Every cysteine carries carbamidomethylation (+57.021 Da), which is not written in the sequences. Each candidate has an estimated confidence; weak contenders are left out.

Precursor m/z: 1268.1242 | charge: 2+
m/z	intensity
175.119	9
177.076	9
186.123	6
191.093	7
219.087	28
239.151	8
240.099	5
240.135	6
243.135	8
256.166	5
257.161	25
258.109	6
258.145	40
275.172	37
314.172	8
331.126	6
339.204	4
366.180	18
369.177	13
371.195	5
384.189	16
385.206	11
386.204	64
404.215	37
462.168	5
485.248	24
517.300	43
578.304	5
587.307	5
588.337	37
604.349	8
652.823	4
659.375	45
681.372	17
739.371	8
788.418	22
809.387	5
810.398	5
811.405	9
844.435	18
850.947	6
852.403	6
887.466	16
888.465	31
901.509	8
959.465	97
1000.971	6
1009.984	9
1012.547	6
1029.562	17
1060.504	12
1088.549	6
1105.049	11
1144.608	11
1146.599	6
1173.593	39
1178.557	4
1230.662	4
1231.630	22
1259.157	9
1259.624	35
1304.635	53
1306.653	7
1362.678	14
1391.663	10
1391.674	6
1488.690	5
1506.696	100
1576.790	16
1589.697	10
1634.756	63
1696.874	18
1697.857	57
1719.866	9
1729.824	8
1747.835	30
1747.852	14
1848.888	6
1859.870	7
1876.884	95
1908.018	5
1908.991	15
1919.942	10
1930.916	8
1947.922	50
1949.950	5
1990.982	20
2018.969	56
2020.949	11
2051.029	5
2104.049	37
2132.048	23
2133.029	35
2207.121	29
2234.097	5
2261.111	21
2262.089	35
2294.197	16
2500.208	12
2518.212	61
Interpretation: NVDRPVYDTLMSDQLEAAIEQK
Conf.: 99%
Formula: C108H175N29O39S | Calculated monoisotopic mass: 2534.2323 Da | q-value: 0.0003 | Source protein: 2-oxoglutarate oxidoreductase subunit KorB (korB, A0ABY3Z4E1) | Protein positions: 324-345 | Precursor neutral mass: 2534.234 Da | Residues the ladder does not order: N1-D3, P5-V6, Q21-K22
Peaks accounted for: 186.123 -> a2; 240.099 -> int(EQ-H2O); 243.135 -> int(LE); 256.166 -> int(AAI); 257.161 -> y2-H2O; 258.109 -> int(EQ); 258.145 -> y2-NH3; 275.172 -> y2; 314.172 -> int(LEA); 331.126 -> int(SDQ); 371.195 -> int(QLE); 386.204 -> y3-H2O; 404.215 -> y3; 462.168 -> int(MSDQ); 485.248 -> b4; 517.300 -> y4; 588.337 -> y5; 652.823 -> b11++; 659.375 -> y6; 681.372 -> b6; 788.418 -> y7; 844.435 -> b7; 901.509 -> y8; 959.465 -> b8; 1000.971 -> b18-H2O++; 1009.984 -> b18++; 1012.547 -> y9-NH3; 1029.562 -> y9; 1060.504 -> b9; 1173.593 -> b10; 1231.630 -> y11; 1259.624 -> precursor-NH3++; 1304.635 -> b11; 1362.678 -> y12; 1391.663 -> b12; 1488.690 -> b13-H2O; 1506.696 -> b13; 1576.790 -> y14; 1634.756 -> b14; 1729.824 -> b15-H2O; 1747.835 -> b15; 1848.888 -> a16; 1859.870 -> b16-NH3; 1876.884 -> b16; 1930.916 -> b17-NH3; 1947.922 -> b17; 2018.969 -> b18; 2051.029 -> y18; 2104.049 -> a19; 2132.048 -> b19; 2207.121 -> y19; 2261.111 -> b20

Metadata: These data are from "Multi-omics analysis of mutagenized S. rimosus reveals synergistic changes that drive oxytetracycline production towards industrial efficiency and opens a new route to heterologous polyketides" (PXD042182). The sample was obtained from Streptomyces rimosus subsp. rimosus. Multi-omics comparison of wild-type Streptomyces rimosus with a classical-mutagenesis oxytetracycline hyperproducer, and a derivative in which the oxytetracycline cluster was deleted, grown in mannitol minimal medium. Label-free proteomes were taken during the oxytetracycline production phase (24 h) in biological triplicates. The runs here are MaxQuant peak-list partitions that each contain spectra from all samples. Experimental condition: material: cells. Protease: trypsin. The instrument in this experiment was Q Exactive HF. Peaks come from MaxQuant's processed lists, in which most multiply charged fragments are given as 1+.